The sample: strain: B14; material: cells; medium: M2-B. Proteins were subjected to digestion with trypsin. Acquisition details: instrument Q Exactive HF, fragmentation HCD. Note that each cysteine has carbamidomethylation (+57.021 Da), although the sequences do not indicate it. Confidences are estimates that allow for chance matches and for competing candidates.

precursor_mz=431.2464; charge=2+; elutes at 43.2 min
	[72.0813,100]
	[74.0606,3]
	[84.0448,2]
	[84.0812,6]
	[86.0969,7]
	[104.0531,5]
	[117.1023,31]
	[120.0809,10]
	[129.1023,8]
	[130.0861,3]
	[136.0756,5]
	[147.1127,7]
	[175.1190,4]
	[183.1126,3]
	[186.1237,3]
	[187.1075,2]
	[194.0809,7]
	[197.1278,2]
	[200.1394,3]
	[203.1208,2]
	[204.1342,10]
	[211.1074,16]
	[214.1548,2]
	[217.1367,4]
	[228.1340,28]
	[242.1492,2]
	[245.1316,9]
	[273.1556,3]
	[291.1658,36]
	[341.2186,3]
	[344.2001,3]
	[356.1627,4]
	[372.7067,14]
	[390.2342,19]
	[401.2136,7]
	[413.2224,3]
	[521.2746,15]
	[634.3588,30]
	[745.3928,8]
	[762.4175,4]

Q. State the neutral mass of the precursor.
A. It is 860.478 Da, since (m/z − 1.00728) × 2 gives that value.

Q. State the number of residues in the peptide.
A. 8 residues long.

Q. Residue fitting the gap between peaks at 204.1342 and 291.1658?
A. The step is 87.0316; serine (S) has residue mass 87.0320 and matches it.

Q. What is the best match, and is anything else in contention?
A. VQLMVSGK
Reliability: 99%
Other candidates: none close

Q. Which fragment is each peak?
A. imm. V at 72.08, imm. Q-17 at 84.04, imm. K-17 at 84.08, imm. L/I at 86.10, imm. M at 104.05, y1-18 at 129.10, y1-17 at 130.09, y1 at 147.11, y2-18 at 186.12, y2-17 at 187.11, a2 at 200.14, y2 at 204.13, b2-17 at 211.11, internal QL-28 at 214.15, internal LM-28 at 217.14, b2 at 228.13, internal QL at 242.15, internal LM at 245.13, y3-18 at 273.16, y3 at 291.17, b3 at 341.22, internal LMV at 344.20, y7-18^2 at 372.71, y4 at 390.23, y5 at 521.27, y6 at 634.36, y7-17 at 745.39, y7 at 762.42

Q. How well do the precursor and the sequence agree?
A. That is an error of -0.8 ppm, since the calculated m/z is 431.2468.